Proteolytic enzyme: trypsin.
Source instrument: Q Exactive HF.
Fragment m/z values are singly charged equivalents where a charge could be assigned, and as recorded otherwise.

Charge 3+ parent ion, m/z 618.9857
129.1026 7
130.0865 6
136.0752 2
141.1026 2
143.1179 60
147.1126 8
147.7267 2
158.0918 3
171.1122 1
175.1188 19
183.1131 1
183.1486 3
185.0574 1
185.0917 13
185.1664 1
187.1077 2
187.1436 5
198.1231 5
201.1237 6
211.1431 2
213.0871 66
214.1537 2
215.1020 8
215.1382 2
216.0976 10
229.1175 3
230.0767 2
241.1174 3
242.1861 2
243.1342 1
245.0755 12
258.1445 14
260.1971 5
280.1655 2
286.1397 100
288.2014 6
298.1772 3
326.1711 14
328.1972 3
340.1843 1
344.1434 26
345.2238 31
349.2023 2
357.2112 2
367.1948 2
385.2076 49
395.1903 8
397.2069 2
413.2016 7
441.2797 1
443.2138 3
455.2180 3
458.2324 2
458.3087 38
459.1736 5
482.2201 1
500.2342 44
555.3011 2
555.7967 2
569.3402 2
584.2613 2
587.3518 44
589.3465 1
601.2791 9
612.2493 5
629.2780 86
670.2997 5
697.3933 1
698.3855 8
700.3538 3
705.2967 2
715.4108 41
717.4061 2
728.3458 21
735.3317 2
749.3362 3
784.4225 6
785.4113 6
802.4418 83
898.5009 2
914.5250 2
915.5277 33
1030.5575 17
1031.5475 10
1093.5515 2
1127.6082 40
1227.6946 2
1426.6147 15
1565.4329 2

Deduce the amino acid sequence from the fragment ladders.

Converting the precursor at m/z 618.9857 (3+) to neutral mass gives 1853.935 Da.

The y-ion series, read from the C-terminus, with a start of 19.018 (water plus a proton):
y1 175.1188: +156.1010 = R
y2 288.2014: +113.0826 = L/I
y3 345.2238: +57.0224 = G
y4 458.3087: +113.0849 = L/I
y5 587.3518: +129.0431 = E
y6 715.4108: +128.0590 = Q
y7 802.4418: +87.0310 = S
y8 915.5277: +113.0859 = L/I
y9 1030.5575: +115.0298 = D
y10 1127.6082: +97.0507 = P
Between the last y ion and the whole peptide (MH+): 727.33 = a gap, not read here

b-ion ladder, read starting at the N-terminus, from a single proton (1.007):
b1 171.1122: +170.1049 = L/I with the terminal +57.02
b2 286.1397: +115.0275 = D
b3 385.2076: +99.0679 = V
b4 500.2342: +115.0266 = D
b5 629.2780: +129.0438 = E
b6 728.3458: +99.0678 = V

The peptide matched here is (cam)-IDVDEVPDLSQELGIR; its mass is calculated as 1853.937 Da. These steps cannot tell L from I.

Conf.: probable, 90%
Peak annotations: 143.1179: a1 | 158.0918: y1-NH3 | 171.1122: b1 | 175.1188: y1 | 183.1131: internal-LS-H2O | 185.0917: internal-PD-CO | 187.1077: internal-DV-CO | 201.1237: internal-LS | 213.0871: internal-PD | 215.1020: internal-DV | 215.1382: internal-EL-CO | 216.0976: internal-SQ | 229.1175: internal-EV | 243.1342: internal-EL | 245.0755: internal-DE | 258.1445: a2 | 286.1397: b2 | 288.2014: y2 | 326.1711: internal-EVP | 328.1972: y3-NH3 | 344.1434: internal-VDE | 345.2238: y3 | 349.2023: y6-H2O(2+) | 357.2112: a3 | 367.1948: b3-H2O | 385.2076: b3 | 413.2016: internal-PDLS | 441.2797: y4-NH3 | 443.2138: internal-VDEV | 458.3087: y4 | 459.1736: internal-DVDE | 482.2201: b4-H2O | 500.2342: b4 | 555.3011: y10-H2O(2+) | 555.7967: y10-NH3(2+) | 569.3402: y5-H2O | 587.3518: y5 | 601.2791: a5 | 629.2780: b5 | 670.2997: internal-PDLSQE | 697.3933: y6-H2O | 698.3855: y6-NH3 | 700.3538: a6 | 715.4108: y6 | 728.3458: b6 | 784.4225: y7-H2O | 785.4113: y14(2+) | 802.4418: y7 | 898.5009: y8-NH3 | 915.5277: y8 | 1030.5575: y9 | 1127.6082: y10